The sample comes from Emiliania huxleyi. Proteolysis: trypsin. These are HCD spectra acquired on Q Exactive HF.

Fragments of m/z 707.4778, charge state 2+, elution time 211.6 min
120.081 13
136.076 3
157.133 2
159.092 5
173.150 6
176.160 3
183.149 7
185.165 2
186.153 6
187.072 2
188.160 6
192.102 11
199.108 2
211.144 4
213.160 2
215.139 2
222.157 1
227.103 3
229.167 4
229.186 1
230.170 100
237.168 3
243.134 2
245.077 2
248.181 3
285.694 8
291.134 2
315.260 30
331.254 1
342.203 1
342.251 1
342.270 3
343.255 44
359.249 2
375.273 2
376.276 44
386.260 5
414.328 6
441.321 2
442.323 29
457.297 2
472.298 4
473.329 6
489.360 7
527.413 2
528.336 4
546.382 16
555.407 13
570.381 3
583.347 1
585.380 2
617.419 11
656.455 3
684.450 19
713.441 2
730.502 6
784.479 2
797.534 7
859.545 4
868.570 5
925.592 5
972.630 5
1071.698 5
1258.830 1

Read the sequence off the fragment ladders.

The precursor is at m/z 707.4778, its charge is 2+, and its neutral mass is 1412.941 Da.

y ions, from the C-terminus, starting at water plus a proton (19.018):
y1 376.276: +357.258 = K(+229.16)
y2 489.360: +113.084 = L/I
y3 546.382: +57.022 = G
y4 617.419: +71.037 = A
y5 730.502: +113.083 = L/I
y6 859.545: +129.043 = E
y7 972.630: +113.085 = L/I
y8 1071.698: +99.068 = V
What remains between the final y ion and the whole peptide (MH+)? 342.25 = L/I with the terminal +229.16

b series (read from the N-terminus; start 1.007, a proton):
b1 343.255: +342.248 = L/I with the terminal +229.16
b2 442.323: +99.068 = V
b3 555.407: +113.084 = L/I
b4 684.450: +129.043 = E
b5 797.534: +113.084 = L/I
b6 868.570: +71.036 = A
b7 925.592: +57.022 = G
The gap from the last b ion to the whole peptide (MH+, less water) is 470.35, which corresponds to a gap that fits K(+229.16) + L/I (order open)

Spectrum assigned to (tmt)-IVLELAGIK(tmt) (calc. 1412.937 Da). The steps do not tell L from I, so the letters chosen there are not shown by the ladders.

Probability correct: 99%
Identified fragments:
  185.165 int(VL-CO)
  213.160 int(VL)
  215.139 int(LE-CO)
  230.170 whole tag
  243.134 int(LE)
  315.260 a1
  342.203 int(VLE)
  343.255 b1
  359.249 y1-NH3
  376.276 y1
  414.328 a2
  442.323 b2
  489.360 y2
  527.413 a3
  546.382 y3
  555.407 b3
  617.419 y4
  656.455 a4
  684.450 b4
  730.502 y5
  797.534 b5
  859.545 y6
  868.570 b6
  925.592 b7
  972.630 y7
  1071.698 y8